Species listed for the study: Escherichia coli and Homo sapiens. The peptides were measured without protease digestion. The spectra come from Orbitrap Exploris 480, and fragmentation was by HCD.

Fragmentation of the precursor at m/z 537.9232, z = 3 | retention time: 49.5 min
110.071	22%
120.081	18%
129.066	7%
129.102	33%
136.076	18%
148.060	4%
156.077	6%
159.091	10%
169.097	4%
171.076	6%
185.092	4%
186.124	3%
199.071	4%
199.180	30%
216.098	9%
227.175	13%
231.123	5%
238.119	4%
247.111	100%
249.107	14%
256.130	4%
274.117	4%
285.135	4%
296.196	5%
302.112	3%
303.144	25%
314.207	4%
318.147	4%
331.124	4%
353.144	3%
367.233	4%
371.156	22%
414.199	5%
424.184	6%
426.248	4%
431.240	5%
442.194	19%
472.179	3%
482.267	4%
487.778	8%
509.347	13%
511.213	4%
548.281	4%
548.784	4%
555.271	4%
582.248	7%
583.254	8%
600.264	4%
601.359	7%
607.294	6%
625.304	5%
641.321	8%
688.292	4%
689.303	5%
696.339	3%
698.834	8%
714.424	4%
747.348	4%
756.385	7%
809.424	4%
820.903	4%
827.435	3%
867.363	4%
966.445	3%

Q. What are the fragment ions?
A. y2 +HF 303.144; y3 +K 431.240; y6 +LAV 714.424; y7²⁺ +H 426.248; y9²⁺ +ED 548.281; y10²⁺ +W 641.321; y11²⁺ +D 698.834; b2 +TN 216.098; b3 +D 331.124; y2-H2O 285.135; y12-NH3²⁺ 747.348; b2-NH3 199.071; imm H 110.071; imm F 120.081; imm W 159.091; y9²⁺+i 548.784

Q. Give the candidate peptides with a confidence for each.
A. TNDWEDHLAVKHF
Confidence: firm

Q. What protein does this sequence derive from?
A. Heat shock protein HSP 90-alpha A2 (HSP90AA2P, Q14568, Homo sapiens), residues 316 to 328 (not unique: other genes encoding it, 2).

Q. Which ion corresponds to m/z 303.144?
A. The peak at m/z 303.144 belongs to y2, i.e. the last 2 residues (HF), charge 1+.